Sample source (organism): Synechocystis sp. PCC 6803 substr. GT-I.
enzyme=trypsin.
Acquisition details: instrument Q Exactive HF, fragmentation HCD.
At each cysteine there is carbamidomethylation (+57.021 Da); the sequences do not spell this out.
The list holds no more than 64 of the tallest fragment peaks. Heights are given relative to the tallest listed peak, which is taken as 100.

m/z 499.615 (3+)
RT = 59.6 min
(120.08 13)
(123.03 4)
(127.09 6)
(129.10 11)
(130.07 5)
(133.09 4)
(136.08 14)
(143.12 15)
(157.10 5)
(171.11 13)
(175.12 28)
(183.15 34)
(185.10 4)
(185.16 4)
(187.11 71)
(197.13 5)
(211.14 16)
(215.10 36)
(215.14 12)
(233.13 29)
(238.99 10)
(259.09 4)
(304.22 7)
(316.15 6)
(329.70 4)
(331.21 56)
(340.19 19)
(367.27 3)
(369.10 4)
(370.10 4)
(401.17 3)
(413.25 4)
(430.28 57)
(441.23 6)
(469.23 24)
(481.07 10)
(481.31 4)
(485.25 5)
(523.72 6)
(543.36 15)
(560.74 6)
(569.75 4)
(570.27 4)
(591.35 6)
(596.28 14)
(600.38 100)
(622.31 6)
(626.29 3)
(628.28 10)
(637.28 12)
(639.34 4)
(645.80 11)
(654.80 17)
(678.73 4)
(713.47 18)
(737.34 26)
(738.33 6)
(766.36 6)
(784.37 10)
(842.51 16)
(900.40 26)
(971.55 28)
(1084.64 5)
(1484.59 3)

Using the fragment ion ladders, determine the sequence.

The precursor, m/z 499.615 with charge state 3+, has neutral mass 1495.823 Da.

y series, reading in from the C-terminus, initial value water plus a proton (19.018):
y1 175.12: +156.10 = R
y ion 331.21: +156.09 = a gap (could be R, or G + V, in either order)
y ion 430.28: +99.07 = V
y ion 543.36: +113.08 = L/I
y ion 600.38: +57.02 = G
y ion 713.47: +113.09 = L/I
y ion 842.51: +129.04 = E
y ion 971.55: +129.04 = E
y ion 1084.64: +113.09 = L/I
Whole peptide (MH+) minus the last y ion: 412.19 = an unassigned stretch

Start at 1.007 (a proton) and follow the b series from the N-terminus:
b2 215.10: +214.09 = a gap (could be D + V, in either order)
b3 316.15: +101.05 = T
b ion 784.37: +468.22 = an unassigned stretch

b 316.15 plus y 1084.64 differs from the neutral mass plus two protons by 97.05 = P

Putting the steps together: {214.09}TPLEELGLV{156.09}R. This is not a full sequence. Read L as L or I.

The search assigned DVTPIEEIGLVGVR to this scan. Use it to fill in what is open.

The gap of 214.09 is DV, calculated 214.095.
The gap of 156.09 is GV, calculated 156.090.
The peptide's calculated mass is 1495.825 Da.

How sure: 0.99
Labelled peaks: 175.12 (y(1) +R), 331.21 (y(3) +GV), 430.28 (y(4) +V), 543.36 (y(5) +L), 600.38 (y(6) +G), 713.47 (y(7) +I), 842.51 (y(8) +E), 971.55 (y(9) +E), 1084.64 (y(10) +I), 591.35 (y(11)^2 +P), 215.10 (b(2) +DV), 316.15 (b(3) +T), 784.37 (b(7)), 413.25 (y(4)-NH3), 766.36 (b(7)-H2O), 187.11 (a(2)), 129.10 (internal-VG-CO), 143.12 (internal-IG-CO), 157.10 (internal-VG), 171.11 (internal-IG), 183.15 (internal-PI-CO), 211.14 (internal-PI), 259.09 (internal-EE), 340.19 (internal-PIE), 441.23 (internal-TPIE), 469.23 (internal-PIEE), 639.34 (internal-PIEEIG)